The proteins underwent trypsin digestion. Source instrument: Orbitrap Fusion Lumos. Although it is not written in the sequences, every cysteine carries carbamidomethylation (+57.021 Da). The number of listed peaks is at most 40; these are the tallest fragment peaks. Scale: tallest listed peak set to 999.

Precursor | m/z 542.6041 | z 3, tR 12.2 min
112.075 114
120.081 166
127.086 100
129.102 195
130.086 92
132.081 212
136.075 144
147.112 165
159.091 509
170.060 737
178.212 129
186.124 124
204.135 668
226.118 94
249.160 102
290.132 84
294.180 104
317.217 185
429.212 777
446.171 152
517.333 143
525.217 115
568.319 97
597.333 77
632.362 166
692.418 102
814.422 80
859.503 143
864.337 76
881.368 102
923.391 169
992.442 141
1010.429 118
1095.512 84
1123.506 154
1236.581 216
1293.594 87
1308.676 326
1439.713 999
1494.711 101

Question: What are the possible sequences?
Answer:
1. WMDRYEIDSLIGK	99%

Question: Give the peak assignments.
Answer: {"147.112": "y(1)", "204.135": "y(2)", "317.217": "y(3)", "517.333": "y(5)", "632.362": "y(6)", "597.333": "y(10) 2+", "1308.676": "y(11)", "1439.713": "y(12)", "881.368": "b(6)", "129.102": "y(1)-H2O", "130.086": "y(1)-NH3", "186.124": "y(2)-H2O", "864.337": "b(6)-NH3", "290.132": "a(2)", "136.075": "Imm-Y", "159.091": "Imm-W"}